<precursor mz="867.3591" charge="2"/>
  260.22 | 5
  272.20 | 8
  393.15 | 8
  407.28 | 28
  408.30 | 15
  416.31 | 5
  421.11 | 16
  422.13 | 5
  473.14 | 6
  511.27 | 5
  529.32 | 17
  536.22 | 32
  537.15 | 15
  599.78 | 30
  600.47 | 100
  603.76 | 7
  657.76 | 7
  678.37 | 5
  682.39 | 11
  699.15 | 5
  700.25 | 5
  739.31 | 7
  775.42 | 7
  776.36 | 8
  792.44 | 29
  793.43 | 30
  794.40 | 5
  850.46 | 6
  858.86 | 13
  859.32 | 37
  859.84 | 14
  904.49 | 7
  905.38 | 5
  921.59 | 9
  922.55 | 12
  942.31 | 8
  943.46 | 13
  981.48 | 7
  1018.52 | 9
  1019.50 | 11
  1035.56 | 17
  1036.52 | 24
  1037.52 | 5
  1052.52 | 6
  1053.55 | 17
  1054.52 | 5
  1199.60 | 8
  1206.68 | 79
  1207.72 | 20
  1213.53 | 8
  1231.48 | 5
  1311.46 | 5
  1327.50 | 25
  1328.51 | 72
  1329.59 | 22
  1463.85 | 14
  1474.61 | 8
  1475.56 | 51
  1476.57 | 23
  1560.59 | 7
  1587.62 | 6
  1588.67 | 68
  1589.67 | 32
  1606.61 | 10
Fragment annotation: 260.22 = y2; 393.15 = a3; 407.28 = y3; 421.11 = b3; 422.13 = b3 iso1; 536.22 = b4; 537.15 = b4 iso1; 599.78 = y9++; 678.37 = y5; 699.15 = b5; 739.31 = y11++; 775.42 = y6-NH3; 792.44 = y6; 859.32 = parent-NH3++; 904.49 = y7-NH3; 905.38 = y7-NH3 iso1; 921.59 = y7; 942.31 = b7; 1018.52 = y8-NH3; 1035.56 = y8; 1327.50 = b10; 1474.61 = b11; 1587.62 = b12
Candidates:
1. C[+39.9949]NYDYNENRDFLK - 75%
2. another sequence or form - 25%
Precursor neutral mass: 1732.704 Da

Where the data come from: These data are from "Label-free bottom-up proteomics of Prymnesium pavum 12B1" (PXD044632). This sample is of Prymnesium parvum origin. The sample: strain: 12B1; material: lyophilized cell pellet; extract: tryptic peptides (urea/SDS lysate). Proteolysis was carried out with trypsin. Fragmentation was carried out by CID, with Orbitrap Fusion as the instrument. Fragments were measured at unit resolution, so match them within 0.5 m/z.